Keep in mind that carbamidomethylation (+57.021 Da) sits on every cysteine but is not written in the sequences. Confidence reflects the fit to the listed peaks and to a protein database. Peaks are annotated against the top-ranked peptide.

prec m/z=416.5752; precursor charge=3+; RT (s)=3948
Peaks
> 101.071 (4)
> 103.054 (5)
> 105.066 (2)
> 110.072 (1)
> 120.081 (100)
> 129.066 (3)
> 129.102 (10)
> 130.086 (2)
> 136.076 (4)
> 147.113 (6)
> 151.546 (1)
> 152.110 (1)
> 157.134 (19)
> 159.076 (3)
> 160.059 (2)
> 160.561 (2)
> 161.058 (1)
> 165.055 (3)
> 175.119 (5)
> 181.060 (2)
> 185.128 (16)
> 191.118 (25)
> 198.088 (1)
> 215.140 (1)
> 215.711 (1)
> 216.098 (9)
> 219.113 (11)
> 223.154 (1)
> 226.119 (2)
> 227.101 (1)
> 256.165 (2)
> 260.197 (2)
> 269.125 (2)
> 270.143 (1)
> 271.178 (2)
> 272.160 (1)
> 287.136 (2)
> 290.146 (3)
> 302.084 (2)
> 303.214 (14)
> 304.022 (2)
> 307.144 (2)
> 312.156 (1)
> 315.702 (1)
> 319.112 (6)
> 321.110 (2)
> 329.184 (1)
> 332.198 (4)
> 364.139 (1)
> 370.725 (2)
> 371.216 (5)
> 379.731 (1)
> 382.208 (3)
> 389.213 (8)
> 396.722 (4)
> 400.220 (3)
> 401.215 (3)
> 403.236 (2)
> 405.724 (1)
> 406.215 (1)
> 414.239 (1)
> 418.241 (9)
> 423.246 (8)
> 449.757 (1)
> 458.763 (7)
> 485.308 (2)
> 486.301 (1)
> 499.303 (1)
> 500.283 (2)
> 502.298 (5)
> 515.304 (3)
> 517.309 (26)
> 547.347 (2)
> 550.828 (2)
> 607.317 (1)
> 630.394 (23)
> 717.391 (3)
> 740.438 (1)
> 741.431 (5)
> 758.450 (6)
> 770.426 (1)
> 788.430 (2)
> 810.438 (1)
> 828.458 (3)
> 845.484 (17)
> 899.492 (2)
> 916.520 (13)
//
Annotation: 147.113 [y1+]; 303.214 [y2+]; 152.110 [y2++]; 418.241 [y3+]; 517.309 [y4+]; 630.394 [y5+]; 315.702 [y5++]; 758.450 [y6+]; 379.731 [y6++]; 845.484 [y7+]; 423.246 [y7++]; 916.520 [y8+]; 458.763 [y8++]; 515.304 [y9++]; 550.828 [y10++]; 219.113 [b2+]; 332.198 [b3+]; 403.236 [b4+]; 129.102 [y1-H2O+]; 130.086 [y1-NH3+]; 401.215 [y3-NH3+]; 499.303 [y4-H2O+]; 500.283 [y4-NH3+]; 740.438 [y6-H2O+]; 741.431 [y6-NH3+]; 370.725 [y6-H2O++]; 371.216 [y6-NH3++]; 828.458 [y7-NH3+]; 414.239 [y7-H2O++]; 899.492 [y8-NH3+]; 449.757 [y8-H2O++]; 191.118 [a2+]; 157.134 [internal-AL-CO]; 159.076 [internal-AS]; 185.128 [internal-AL]; 198.088 [internal-SQ-H2O]; 216.098 [internal-SQ]; 256.165 [internal-ALA]; 269.125 [internal-ASQ-H2O]; 272.160 [internal-LAS]; 287.136 [internal-ASQ]; 329.184 [internal-SQI]; 400.220 [internal-LASQ]; 101.071 [imm(Q)]; 120.081 [imm(F)]
Top hit: FALASQIVDRK
Probability correct: 99%
Next best: none close
Mods: none
Molecular formula: C56H94N16O16
Monoisotopic mass: 1246.7034 Da
Explained intensity: 79%
Bond coverage: 10 of 10
Order not shown by the fragments: none

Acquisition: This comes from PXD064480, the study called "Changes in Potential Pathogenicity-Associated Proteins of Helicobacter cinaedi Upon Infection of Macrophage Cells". Source species: Helicobacter cinaedi CCUG 18818 = ATCC BAA-847. Sample details: strain: ATCC BAA-847. Protease used: trypsin. The measurements were made on Q Exactive HF.